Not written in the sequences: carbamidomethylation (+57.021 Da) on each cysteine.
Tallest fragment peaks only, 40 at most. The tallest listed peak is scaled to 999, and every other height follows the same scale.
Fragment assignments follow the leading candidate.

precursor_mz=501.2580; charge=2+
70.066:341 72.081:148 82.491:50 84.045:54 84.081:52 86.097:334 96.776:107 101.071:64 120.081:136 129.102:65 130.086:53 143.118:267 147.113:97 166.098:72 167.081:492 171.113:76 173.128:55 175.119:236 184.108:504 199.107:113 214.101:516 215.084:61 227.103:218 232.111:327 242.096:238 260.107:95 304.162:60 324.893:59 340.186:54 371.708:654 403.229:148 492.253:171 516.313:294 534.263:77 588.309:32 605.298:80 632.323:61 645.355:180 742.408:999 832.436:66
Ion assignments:
- y(6), 742.408
- y(6)++, 371.708
- Imm-P, 70.066
- Imm-L/I, 86.097
- a(2), 232.111
- y(4), 516.313
- b(2)-H2O, 242.096
- y(1), 175.119
- int PE, 227.103
- y(5), 645.355
- precursor-H2O++, 492.253
- y(3), 403.229
- Imm-V, 72.081
- int PE-CO, 199.107
- b(2), 260.107
- a(1), 101.071
- y(2), 304.162
- Imm-E-H2O, 84.045
- int PEI, 340.186
Possible identities:
1. QMPEIVER	0.99
Calculated mass: 1000.5012 Da
Explained intensity: 61%
Backbone bonds with an ion: 6 of 7
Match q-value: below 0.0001
Organism: Escherichia coli
Neutral mass: 1000.501 Da
Residues the ladder does not order: Q1-M2

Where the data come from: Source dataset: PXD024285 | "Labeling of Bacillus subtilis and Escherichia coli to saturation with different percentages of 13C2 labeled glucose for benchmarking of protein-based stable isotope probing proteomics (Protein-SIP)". Organisms in this study: Escherichia coli and Bacillus subtilis subsp. subtilis 6051-HGW. Recorded for this sample: strain: K12; material: cells; medium: M9 minimal medium with glucose; treatment: glucose-2-13C labeling; dose: 0% 13C2 glucose (natural abundance). enzyme=trypsin. Fragmentation: HCD; instrument: Q Exactive Plus.